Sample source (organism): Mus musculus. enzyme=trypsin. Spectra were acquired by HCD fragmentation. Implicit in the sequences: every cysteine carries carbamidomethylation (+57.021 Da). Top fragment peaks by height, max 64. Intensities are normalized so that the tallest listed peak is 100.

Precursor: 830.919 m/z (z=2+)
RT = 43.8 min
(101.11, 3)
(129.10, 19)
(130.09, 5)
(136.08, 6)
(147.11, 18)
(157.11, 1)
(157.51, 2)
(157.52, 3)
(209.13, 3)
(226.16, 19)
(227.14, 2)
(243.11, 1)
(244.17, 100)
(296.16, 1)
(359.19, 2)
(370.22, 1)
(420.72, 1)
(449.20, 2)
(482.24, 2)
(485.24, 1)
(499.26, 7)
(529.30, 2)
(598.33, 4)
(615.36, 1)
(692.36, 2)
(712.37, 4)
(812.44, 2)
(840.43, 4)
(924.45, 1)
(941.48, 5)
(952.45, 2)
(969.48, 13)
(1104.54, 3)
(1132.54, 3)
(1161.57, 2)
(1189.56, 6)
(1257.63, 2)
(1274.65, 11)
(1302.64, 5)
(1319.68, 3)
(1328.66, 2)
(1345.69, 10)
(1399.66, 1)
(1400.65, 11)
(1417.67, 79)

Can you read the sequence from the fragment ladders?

The precursor, m/z 830.919 with charge state 2+, has neutral mass 1659.823 Da.

y series, C-terminal residue first, counted from water plus a proton (19.018):
y1 147.11: +128.09 = K
y2 244.17: +97.06 = P
y3 359.19: +115.02 = D
y5 529.30: +170.11 = a gap, perhaps A + V, or G + L/I
y6 692.36: +163.06 = Y
Difference between MH+ and the last y ion: 968.47 = an unresolved gap

The b ions, taken from the N-terminus, build up from a proton (1.007):
b 370.22: +369.21 = an unresolved gap
b 499.26: +129.04 = E
b 598.33: +99.07 = V
b 712.37: +114.04 = N
b 840.43: +128.06 = Q
b 969.48: +129.05 = E
b 1132.54: +163.06 = Y
b 1189.56: +57.02 = G
b 1302.64: +113.08 = L/I
b 1417.67: +115.03 = D
From the last b ion to the whole peptide (MH+, less water): 225.15 = a gap, perhaps K + P

So far the sequence reads (369.21 Da)EVNQEYGLDPK, with masses in place of the unread parts. L is written for L/I.

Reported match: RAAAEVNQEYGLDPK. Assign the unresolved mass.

369.21 Da is RAAA, whose residues add up to 369.212.
Calculated mass 1659.822 Da; observed 1659.823 Da.

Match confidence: 0.99
Annotated peaks:
immonium K 101.11
y1-H2O 129.10
y1-NH3 130.09
immonium Y 136.08
y1 147.11
y2-H2O 226.16
y2-NH3 227.14
int. NQ 243.11
y2 244.17
y3 359.19
b4 370.22
b8(2+) 420.72
int. YGLD 449.20
b5-NH3 482.24
b9(2+) 485.24
b5 499.26
y5 529.30
b6 598.33
y6 692.36
b7 712.37
a8 812.44
b8 840.43
a9 941.48
b9-NH3 952.45
b9 969.48
a10 1104.54
b10 1132.54
a11 1161.57
b11 1189.56
a12 1274.65
b12 1302.64
b13-H2O 1399.66
b13-NH3 1400.65
b13 1417.67